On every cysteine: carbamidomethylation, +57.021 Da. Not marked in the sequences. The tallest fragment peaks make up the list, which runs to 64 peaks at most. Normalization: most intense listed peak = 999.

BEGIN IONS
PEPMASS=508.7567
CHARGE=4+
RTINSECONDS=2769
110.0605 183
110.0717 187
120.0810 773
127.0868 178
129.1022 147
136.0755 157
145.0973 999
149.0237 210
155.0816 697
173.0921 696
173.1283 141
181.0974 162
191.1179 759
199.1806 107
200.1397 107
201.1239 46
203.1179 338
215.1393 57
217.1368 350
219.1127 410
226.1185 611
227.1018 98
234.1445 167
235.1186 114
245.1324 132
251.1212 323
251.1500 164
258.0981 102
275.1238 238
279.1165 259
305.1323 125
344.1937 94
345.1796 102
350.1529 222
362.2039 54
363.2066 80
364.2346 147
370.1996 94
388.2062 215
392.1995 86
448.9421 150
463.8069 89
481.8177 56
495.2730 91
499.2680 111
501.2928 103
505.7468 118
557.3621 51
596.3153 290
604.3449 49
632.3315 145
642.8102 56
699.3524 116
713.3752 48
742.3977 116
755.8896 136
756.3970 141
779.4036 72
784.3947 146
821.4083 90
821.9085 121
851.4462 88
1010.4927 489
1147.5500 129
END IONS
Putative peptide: ATAFMIIHHPESTPHQSK - high
PTMs: none
Chemical formula: C90H138N26O26S
Error: -1.0 ppm
Explained intensity: 78%
Bonds covered: 12 of 17
Species: Homo sapiens
Peak assignments:
mz,ion
234.14,y2
362.20,y3
499.27,y4
596.32,y5
784.39,y7
1010.49,y9
505.75,y9(2+)
1147.55,y10
642.81,y11(2+)
699.35,y12(2+)
755.89,y13(2+)
821.41,y14(2+)
173.09,b2
129.10,y1-18
344.19,y3-18
345.18,y3-17
155.08,b2-18
226.12,b3-18
145.10,a2
191.12,AF-28 internal
217.14,MI-28 internal
219.11,AF internal
227.10,PE internal
235.12,HP internal
245.13,MI internal
251.12,FM-28 internal
251.15,IH internal
275.12,HH internal
279.12,FM internal
350.15,AFM internal
364.23,IIH internal
388.21,IHH internal
392.20,FMI internal
495.27,MIIH internal
501.29,IIHH internal
110.07,Imm-H
120.08,Imm-F
756.40,y13(2+) 13C
821.91,y14(2+) 13C

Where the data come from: The biological material was derived from Homo sapiens. Fragmentation was done with HCD.